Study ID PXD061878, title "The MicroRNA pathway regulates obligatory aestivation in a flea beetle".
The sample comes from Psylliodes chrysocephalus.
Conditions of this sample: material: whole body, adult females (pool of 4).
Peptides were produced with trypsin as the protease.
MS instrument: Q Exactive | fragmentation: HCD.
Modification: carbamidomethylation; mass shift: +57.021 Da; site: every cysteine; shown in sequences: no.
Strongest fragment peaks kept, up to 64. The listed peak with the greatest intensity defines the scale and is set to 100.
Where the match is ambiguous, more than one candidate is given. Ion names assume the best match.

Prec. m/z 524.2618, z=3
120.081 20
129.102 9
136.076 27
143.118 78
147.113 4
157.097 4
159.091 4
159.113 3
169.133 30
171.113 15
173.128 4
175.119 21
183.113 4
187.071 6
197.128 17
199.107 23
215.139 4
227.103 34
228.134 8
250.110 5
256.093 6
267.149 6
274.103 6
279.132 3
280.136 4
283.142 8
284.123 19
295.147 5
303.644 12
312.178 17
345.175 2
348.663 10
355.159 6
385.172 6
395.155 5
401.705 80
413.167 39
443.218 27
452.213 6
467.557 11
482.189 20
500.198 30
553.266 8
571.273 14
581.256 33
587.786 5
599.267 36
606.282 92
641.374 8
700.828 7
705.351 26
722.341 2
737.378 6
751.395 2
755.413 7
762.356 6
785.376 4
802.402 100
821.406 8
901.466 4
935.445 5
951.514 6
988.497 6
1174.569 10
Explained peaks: 175.119 [y1 +R] | 312.178 [y2 +H] | 443.218 [y3 +M] | 606.282 [y4 +Y] | 303.644 [y4²⁺] | 705.351 [y5 +V] | 802.402 [y6 +P] | 401.705 [y6²⁺] | 901.466 [y7 +V] | 988.497 [y8 +S] | 1174.569 [y10 +GE] | 587.786 [y10²⁺] | 700.828 [y12²⁺ +PE] | 467.557 [y12³⁺] | 171.113 [b2 +GL] | 295.147 [y2-NH3] | 785.376 [y6-NH3] | 143.118 [a2] | 169.133 [internal-VP-CO] | 187.071 [internal-EG] | 197.128 [internal-VP] | 199.107 [internal-PE-CO] | 227.103 [internal-PE] | 256.093 [internal-GES-H2O] | 274.103 [internal-GES] | 284.123 [internal-PEG] | 413.167 [internal-PEGE] | 500.198 [internal-PEGES] | 599.267 [internal-PEGESV] | 136.076 [imm. Y]
Assignment: GLPEGESVPVYMHR
Confidence in the match: near certain
Other candidates: -
Modified residues: none; Molecular formula: C69H107N19O21S; Mass error: +1.7 ppm; Explained intensity: 76%; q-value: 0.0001; Protein: Fatty acid synthase (PSYICH_LOCUS15116, A0A9P0DBQ1); Measured neutral mass: 1569.764 Da